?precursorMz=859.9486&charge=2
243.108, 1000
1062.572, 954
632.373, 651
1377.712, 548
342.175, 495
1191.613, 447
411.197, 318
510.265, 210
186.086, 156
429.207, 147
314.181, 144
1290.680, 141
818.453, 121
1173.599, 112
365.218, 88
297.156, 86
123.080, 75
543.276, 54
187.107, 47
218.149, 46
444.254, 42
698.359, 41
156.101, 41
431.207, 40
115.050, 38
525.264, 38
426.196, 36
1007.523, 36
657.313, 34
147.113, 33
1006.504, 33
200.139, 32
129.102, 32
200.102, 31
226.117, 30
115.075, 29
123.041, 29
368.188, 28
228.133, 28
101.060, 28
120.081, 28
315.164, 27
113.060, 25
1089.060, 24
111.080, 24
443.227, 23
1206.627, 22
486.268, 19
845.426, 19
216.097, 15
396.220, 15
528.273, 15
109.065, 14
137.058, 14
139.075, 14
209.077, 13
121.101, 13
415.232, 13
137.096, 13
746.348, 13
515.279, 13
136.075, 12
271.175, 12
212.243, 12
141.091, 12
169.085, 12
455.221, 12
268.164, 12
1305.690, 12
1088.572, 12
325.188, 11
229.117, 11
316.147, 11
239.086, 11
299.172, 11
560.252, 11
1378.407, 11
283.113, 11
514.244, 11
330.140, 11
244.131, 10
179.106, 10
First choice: QGGITAEVMMGILRDK (0.60)
Ion assignments: y1 147.11; y9 1062.57; y10 1191.61; b2 186.09; b3 243.11; b6 528.27; b7 657.31; y1-H2O 129.10; y2-H2O 244.13; y10-H2O 1173.60; b6-H2O 510.27; int(GG) 115.05; int(GGI) 228.13; int(EV) 229.12; int(MGIL) 415.23

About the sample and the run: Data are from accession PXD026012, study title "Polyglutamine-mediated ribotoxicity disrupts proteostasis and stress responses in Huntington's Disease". The study covers Homo sapiens and Mus musculus. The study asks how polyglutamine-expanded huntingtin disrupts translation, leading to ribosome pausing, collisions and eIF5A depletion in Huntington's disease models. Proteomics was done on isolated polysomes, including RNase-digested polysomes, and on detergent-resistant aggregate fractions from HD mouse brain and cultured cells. Sample details: method: HCD, Orbitrap MS/MS peak list (MaxQuant). Cleaved with trypsin. Fragment m/z values are singly charged equivalents where a charge could be assigned, and as recorded otherwise.